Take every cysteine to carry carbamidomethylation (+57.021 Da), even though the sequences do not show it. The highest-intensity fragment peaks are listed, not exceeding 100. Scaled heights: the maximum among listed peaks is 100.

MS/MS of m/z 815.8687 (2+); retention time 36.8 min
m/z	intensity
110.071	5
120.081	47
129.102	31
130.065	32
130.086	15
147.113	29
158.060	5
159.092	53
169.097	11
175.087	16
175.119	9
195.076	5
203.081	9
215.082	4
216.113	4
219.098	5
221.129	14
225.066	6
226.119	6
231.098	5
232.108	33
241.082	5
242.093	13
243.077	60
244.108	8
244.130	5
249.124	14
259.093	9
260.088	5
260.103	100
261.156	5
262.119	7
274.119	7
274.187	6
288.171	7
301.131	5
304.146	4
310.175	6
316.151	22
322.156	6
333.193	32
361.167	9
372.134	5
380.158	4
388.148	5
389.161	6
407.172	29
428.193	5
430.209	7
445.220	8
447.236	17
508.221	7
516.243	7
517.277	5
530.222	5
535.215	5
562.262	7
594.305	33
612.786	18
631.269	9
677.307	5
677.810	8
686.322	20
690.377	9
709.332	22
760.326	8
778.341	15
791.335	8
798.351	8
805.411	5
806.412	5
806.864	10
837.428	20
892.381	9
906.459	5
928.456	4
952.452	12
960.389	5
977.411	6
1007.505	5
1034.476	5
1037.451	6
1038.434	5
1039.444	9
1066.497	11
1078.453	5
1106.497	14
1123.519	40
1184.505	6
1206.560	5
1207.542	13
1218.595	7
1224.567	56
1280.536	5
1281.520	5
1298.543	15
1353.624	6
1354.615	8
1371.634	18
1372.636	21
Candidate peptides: {"GW(+15.99)FTGNDKDFNWK": "75%"}
Observed mass: 1629.723 Da
Identified fragments:
120.081,imm F
129.102,y1-H2O
130.086,y1-NH3
147.113,y1
159.092,imm W
221.129,FT-CO internal
232.108,a2
242.093,b2-H2O
244.130,DK internal
249.124,FT internal
260.103,b2
262.119,FN internal
301.131,NW internal
333.193,y2
388.148,TGND internal
389.161,b3-H2O
407.172,b3
430.209,y3-NH3
447.236,y3
508.221,b4
562.262,y9(2+)
594.305,y4
612.786,y10(2+)
677.810,y11-NH3(2+)
686.322,y11(2+)
709.332,y5
806.864,prec-H2O(2+)
837.428,y6
952.452,y7
1066.497,y8
1106.497,y9-NH3
1123.519,y9
1184.505,b10
1206.560,y10-H2O
1207.542,y10-NH3
1224.567,y10
1280.536,b11-H2O
1281.520,b11-NH3
1298.543,b11
1353.624,y11-H2O
1354.615,y11-NH3
1371.634,y11
1372.636,y11+i

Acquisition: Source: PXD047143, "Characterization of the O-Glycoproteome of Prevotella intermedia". The sample under study is from Prevotella intermedia ATCC 25611 = DSM 20706. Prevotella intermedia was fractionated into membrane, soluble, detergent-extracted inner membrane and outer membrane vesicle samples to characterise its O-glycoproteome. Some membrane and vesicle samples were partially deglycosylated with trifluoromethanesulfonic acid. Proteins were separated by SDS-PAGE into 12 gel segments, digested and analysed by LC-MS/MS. The sample: strain: ATCC 25611. Digestion was done with trypsin. MS/MS acquired on Orbitrap Fusion Lumos.